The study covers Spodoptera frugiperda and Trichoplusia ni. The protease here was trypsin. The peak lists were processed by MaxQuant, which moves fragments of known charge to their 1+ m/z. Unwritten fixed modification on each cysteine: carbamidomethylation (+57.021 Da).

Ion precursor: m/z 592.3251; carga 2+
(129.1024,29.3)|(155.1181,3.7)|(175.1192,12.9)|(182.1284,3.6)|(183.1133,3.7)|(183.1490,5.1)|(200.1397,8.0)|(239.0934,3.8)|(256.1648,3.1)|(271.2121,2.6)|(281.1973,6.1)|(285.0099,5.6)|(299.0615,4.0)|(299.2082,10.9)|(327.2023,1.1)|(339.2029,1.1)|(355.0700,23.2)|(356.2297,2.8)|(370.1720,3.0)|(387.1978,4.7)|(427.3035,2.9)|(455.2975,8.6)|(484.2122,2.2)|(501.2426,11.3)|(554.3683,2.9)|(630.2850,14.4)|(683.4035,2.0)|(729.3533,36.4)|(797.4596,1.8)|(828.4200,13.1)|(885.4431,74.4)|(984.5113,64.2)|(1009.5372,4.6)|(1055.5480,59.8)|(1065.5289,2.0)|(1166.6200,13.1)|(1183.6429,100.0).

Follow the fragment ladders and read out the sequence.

The neutral mass of the precursor (m/z 592.3251, 2+) is 1182.636 Da.

y series read C-terminus first; origin at water plus a proton (19.018):
y1 175.1192: +156.1014 = R
y3 387.1978: +212.0786 = maybe D + P; order not shown
y4 501.2426: +114.0448 = N
y5 630.2850: +129.0424 = E
y6 729.3533: +99.0683 = V
y7 828.4200: +99.0667 = V
y8 885.4431: +57.0231 = G
y9 984.5113: +99.0682 = V
y10 1055.5480: +71.0367 = A
Subtract the last y ion from the whole peptide (MH+): 128.09 = K

Beginning at a proton (1.007), read the b ions from the N-terminus:
b2 200.1397: +199.1324 = maybe A + K; order not shown
b3 299.2082: +99.0685 = V
b4 356.2297: +57.0215 = G
b5 455.2975: +99.0678 = V
b6 554.3683: +99.0708 = V
b7 683.4035: +129.0352 = E
b8 797.4596: +114.0561 = N
b10 1009.5372: +212.0776 = maybe D + P; order not shown
(MH+ - H2O) less the final b ion: 156.10 = R

These steps get as far as KAVGVVEN[gap 212.0776]R, leaving the gaps open.

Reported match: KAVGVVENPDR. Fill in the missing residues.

212.0776 = PD (calculated 212.080)
The peptide's calculated mass is 1182.636 Da.

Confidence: 0.99
Ions assigned:
y1	175.1192
y3	387.1978
y4	501.2426
y5	630.2850
y6	729.3533
y7	828.4200
y8	885.4431
y9	984.5113
y10	1055.5480
b2	200.1397
b3	299.2082
b4	356.2297
b5	455.2975
b6	554.3683
b7	683.4035
b8	797.4596
b10	1009.5372
y3-NH3	370.1720
y4-NH3	484.2122
b2-H2O	182.1284
b2-NH3	183.1133
b3-H2O	281.1973
b4-NH3	339.2029
a3	271.2121
a5	427.3035
precursor	1183.6429
internal-VGV	256.1648
internal-AVGV	327.2023